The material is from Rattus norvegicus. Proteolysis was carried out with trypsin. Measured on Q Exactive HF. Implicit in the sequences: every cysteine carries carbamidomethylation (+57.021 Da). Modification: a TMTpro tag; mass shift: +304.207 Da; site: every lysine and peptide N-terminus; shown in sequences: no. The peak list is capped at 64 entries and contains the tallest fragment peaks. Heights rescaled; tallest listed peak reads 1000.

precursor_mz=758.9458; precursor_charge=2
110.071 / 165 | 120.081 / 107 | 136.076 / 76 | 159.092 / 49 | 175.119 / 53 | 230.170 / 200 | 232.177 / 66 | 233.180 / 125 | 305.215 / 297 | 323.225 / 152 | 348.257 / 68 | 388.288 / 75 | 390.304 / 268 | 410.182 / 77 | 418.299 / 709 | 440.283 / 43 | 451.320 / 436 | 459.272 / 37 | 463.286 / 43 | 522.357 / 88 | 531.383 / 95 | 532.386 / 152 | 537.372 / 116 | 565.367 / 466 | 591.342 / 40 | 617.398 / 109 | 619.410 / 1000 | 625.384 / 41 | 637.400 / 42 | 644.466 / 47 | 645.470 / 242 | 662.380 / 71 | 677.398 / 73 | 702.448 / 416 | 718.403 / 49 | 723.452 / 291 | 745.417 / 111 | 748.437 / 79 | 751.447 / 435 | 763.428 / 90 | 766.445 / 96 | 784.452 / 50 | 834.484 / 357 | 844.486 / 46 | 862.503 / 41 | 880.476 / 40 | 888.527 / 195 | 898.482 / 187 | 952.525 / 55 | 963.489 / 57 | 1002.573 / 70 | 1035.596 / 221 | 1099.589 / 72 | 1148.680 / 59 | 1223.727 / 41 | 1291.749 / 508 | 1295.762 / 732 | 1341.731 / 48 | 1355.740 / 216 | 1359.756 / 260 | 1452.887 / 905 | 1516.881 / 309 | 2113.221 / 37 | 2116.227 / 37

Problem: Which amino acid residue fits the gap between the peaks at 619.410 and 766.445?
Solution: Subtraction gives 147.035, which matches the residue mass of methionine (M) with oxidation (147.035).

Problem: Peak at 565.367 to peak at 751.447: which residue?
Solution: Gap: 186.080 | Match: tryptophan (W) | Residue mass: 186.079

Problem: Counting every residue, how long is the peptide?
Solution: It contains 7 residues.

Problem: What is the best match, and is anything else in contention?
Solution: LFWM(ox)PAK 0.99

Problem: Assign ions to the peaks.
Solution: {"619.410": "y3", "418.299": "b1", "565.367": "b2", "451.320": "y1", "751.447": "b3", "702.448": "y4-CH4SO", "834.484": "b4-CH4SO", "1516.881": "prec", "305.215": "cleaved tag", "723.452": "a3", "390.304": "a1", "1035.596": "y6-CH4SO", "888.527": "y5-CH4SO", "898.482": "b4", "537.372": "a2", "120.081": "immonium F", "766.445": "y4", "522.357": "y2", "748.437": "y4-H2O", "1099.589": "y6", "1002.573": "b6-CH4SO", "952.525": "y5", "159.092": "immonium W", "880.476": "b4-H2O"}